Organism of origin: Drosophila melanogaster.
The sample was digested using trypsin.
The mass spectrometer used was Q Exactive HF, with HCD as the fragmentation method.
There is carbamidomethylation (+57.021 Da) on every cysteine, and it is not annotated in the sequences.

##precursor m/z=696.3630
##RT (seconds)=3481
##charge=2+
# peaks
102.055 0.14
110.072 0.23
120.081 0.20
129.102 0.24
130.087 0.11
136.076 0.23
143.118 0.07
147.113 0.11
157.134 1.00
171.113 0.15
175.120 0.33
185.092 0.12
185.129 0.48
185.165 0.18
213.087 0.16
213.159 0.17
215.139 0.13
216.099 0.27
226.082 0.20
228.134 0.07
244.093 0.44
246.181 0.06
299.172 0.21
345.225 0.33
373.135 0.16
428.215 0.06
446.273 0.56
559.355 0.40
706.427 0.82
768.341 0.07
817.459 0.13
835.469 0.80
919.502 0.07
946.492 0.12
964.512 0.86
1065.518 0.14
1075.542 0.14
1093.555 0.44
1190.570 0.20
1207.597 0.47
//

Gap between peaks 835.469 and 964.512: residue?
The two peaks differ by 129.043; this matches glutamate (E), residue mass 129.043.

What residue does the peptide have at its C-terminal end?
Arginine (R)

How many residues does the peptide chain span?
12 amino acid residues.

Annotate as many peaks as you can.
157.134 [a2] | 964.512 [y8] | 706.427 [y6] | 835.469 [y7] | 446.273 [y4] | 185.129 [b2] | 1207.597 [y10] | 244.093 [int. NE] | 1093.555 [y9] | 559.355 [y5] | 175.120 [y1] | 345.225 [y3] | 216.099 [int. NE-CO] | 299.172 [b3] | 120.081 [Imm-F] | 1190.570 [y10-NH3] | 226.082 [int. NE-H2O] | 373.135 [int. NEE] | 171.113 [int. GI] | 1075.542 [y9-H2O] | 102.055 [Imm-E] | 215.139 [int. IT] | 817.459 [y7-H2O] | 946.492 [y8-H2O] | 228.134 [int. LN] | 143.118 [int. GI-CO] | 428.215 [b4]

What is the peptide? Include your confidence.
ALNEEEFITGIR
P(correct): 0.99

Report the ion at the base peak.
m/z 157.134 is labelled a2, which refers to the first 2 residues (AL), charge 1+, minus CO.